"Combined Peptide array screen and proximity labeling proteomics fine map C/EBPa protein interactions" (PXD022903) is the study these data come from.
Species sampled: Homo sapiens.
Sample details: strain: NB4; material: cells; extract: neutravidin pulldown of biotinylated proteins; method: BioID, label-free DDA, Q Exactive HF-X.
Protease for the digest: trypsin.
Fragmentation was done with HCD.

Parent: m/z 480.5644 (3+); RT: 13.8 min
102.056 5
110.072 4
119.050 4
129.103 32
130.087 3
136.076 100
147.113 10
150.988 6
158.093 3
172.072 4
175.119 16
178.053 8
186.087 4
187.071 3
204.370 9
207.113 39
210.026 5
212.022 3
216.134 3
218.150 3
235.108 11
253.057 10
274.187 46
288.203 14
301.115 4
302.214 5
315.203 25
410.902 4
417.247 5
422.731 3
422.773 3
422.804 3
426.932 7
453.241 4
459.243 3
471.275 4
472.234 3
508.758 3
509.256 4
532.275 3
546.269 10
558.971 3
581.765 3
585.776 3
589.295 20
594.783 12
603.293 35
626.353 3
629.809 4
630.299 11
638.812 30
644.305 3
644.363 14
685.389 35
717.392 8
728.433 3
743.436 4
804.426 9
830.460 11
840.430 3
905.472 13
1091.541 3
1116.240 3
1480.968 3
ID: YANGETSKGDELR [high, 99%]
Calculated mass: 1438.6688 Da | Mass error: +1.8 ppm | Intensity explained: 56% | Bonds covered: 11 of 12 | Neutral mass: 1438.671 Da
Peak labels: y_1 (175.119), y_2 (288.203), y_3 (417.247), y_4 (532.275), y_5 (589.295), y_6 (717.392), y_7 (804.426), y_8 (905.472), y_8++ (453.241), y_10 (1091.541), y_10++ (546.269), y_11++ (603.293), y_12++ (638.812), b_2 (235.108), y_1-NH3 (158.093), y_9-H2O++ (508.758), y_11-NH3++ (594.783), y_12-H2O++ (629.809), y_12-NH3++ (630.299), a_2 (207.113), int NG (172.072), int AN (186.087), int GE (187.071), int SK (216.134), int NGE (301.115), imm. E (102.056), imm. Y (136.076)